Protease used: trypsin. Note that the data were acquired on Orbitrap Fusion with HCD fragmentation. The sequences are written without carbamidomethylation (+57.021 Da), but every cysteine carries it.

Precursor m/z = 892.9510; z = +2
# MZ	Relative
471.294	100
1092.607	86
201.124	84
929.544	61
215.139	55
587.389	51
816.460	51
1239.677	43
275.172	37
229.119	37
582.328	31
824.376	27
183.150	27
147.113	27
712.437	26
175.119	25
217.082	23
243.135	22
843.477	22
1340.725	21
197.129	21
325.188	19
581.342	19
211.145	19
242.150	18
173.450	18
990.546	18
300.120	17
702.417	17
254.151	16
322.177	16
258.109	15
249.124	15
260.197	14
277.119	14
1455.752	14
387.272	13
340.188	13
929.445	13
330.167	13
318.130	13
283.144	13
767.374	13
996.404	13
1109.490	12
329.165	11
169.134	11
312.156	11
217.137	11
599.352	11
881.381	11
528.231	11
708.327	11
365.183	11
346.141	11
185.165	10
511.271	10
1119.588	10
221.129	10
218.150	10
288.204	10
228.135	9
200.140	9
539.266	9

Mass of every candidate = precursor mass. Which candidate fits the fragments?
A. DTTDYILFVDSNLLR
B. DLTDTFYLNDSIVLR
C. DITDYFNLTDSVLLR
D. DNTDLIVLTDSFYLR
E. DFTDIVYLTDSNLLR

B, peptide DLTDTFYLNDSIVLR.

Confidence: 90%
Ion assignments:
y(1)+: 175.119
y(2)+: 288.204
y(3)+: 387.272
y(5)+: 587.389
y(6)+: 702.417
y(7)+: 816.460
y(8)+: 929.544
y(9)+: 1092.607
y(10)+: 1239.677
y(11)+: 1340.725
y(12)+: 1455.752
b(2)+: 229.119
b(3)+: 330.167
b(3)-H2O+: 312.156
b(5)-H2O+: 528.231
a(2)+: 201.124
internal TDT-H2O: 300.120
internal TDT: 318.130